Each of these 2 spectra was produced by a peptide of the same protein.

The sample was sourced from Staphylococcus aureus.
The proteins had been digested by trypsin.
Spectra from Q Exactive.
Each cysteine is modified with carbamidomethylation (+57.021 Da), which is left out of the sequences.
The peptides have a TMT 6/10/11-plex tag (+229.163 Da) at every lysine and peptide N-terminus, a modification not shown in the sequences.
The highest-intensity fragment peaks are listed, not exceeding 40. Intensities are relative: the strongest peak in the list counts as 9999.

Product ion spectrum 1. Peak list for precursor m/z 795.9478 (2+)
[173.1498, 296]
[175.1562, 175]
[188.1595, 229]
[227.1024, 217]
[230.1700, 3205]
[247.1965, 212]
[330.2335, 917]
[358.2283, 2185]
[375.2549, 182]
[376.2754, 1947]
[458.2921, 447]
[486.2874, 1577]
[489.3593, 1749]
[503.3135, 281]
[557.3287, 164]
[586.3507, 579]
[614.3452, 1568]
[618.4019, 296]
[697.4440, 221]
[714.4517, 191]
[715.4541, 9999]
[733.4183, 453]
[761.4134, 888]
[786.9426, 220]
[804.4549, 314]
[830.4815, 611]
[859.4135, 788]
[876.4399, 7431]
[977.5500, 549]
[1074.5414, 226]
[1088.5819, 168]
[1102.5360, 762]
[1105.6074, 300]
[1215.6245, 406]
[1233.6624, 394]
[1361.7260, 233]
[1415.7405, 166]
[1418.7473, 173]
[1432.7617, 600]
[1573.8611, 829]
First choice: QQQFDPELK (confidence 99%)
Fragment annotation:
[173.1498, 296] "?"
[175.1562, 175] "?"
[188.1595, 229] "?"
[227.1024, 217] "int. PE"
[230.1700, 3205] "cleaved tag"
[247.1965, 212] "?"
[330.2335, 917] "a1"
[358.2283, 2185] "b1"
[375.2549, 182] "?"
[376.2754, 1947] "y1"
[458.2921, 447] "a2"
[486.2874, 1577] "b2"
[489.3593, 1749] "y2"
[503.3135, 281] "?"
[557.3287, 164] "?"
[586.3507, 579] "a3"
[614.3452, 1568] "b3"
[618.4019, 296] "y3"
[697.4440, 221] "y4-H2O"
[714.4517, 191] "?"
[715.4541, 9999] "y4"
[733.4183, 453] "a4"
[761.4134, 888] "b4"
[786.9426, 220] "prec-H2O^2+"
[804.4549, 314] "?"
[830.4815, 611] "y5"
[859.4135, 788] "b5-NH3"
[876.4399, 7431] "b5"
[977.5500, 549] "y6"
[1074.5414, 226] "a7"
[1088.5819, 168] "y7-NH3"
[1102.5360, 762] "b7"
[1105.6074, 300] "y7"
[1215.6245, 406] "b8"
[1233.6624, 394] "y8"
[1361.7260, 233] "?"
[1415.7405, 166] "?"
[1418.7473, 173] "?"
[1432.7617, 600] "?"
[1573.8611, 829] "?"

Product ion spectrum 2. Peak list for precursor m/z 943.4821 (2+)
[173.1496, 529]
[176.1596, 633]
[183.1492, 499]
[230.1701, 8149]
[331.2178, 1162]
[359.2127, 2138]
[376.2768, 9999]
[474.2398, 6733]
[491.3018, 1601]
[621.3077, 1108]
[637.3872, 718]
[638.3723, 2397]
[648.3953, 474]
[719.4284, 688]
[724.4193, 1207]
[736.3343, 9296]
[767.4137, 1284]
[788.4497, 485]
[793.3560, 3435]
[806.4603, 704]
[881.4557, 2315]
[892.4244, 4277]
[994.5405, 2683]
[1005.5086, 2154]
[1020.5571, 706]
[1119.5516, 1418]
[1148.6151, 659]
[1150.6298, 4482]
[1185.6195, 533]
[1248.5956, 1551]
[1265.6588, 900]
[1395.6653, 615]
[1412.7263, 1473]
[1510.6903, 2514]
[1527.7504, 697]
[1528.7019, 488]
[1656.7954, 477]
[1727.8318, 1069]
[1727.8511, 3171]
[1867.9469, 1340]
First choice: EDFDGVLNEFDK (confidence 99%)
Fragment annotation:
[173.1496, 529] "?"
[176.1596, 633] "?"
[183.1492, 499] "?"
[230.1701, 8149] "cleaved tag"
[331.2178, 1162] "a1"
[359.2127, 2138] "b1"
[376.2768, 9999] "y1"
[474.2398, 6733] "b2"
[491.3018, 1601] "y2"
[621.3077, 1108] "b3"
[637.3872, 718] "?"
[638.3723, 2397] "y3"
[648.3953, 474] "?"
[719.4284, 688] "?"
[724.4193, 1207] "?"
[736.3343, 9296] "b4"
[767.4137, 1284] "y4"
[788.4497, 485] "?"
[793.3560, 3435] "b5"
[806.4603, 704] "?"
[881.4557, 2315] "y5"
[892.4244, 4277] "b6"
[994.5405, 2683] "y6"
[1005.5086, 2154] "b7"
[1020.5571, 706] "?"
[1119.5516, 1418] "b8"
[1148.6151, 659] "?"
[1150.6298, 4482] "y8"
[1185.6195, 533] "?"
[1248.5956, 1551] "b9"
[1265.6588, 900] "y9"
[1395.6653, 615] "b10"
[1412.7263, 1473] "y10"
[1510.6903, 2514] "b11"
[1527.7504, 697] "y11"
[1528.7019, 488] "?"
[1656.7954, 477] "?"
[1727.8318, 1069] "?"
[1727.8511, 3171] "?"
[1867.9469, 1340] "?"

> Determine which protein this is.
Probable endonuclease 4 (nfo, P63537).

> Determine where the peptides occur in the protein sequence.
EDFDGVLNEFDK (191-202), QQQFDPELK (282-290).

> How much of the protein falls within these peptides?
Coverage 7% (21/296 residues).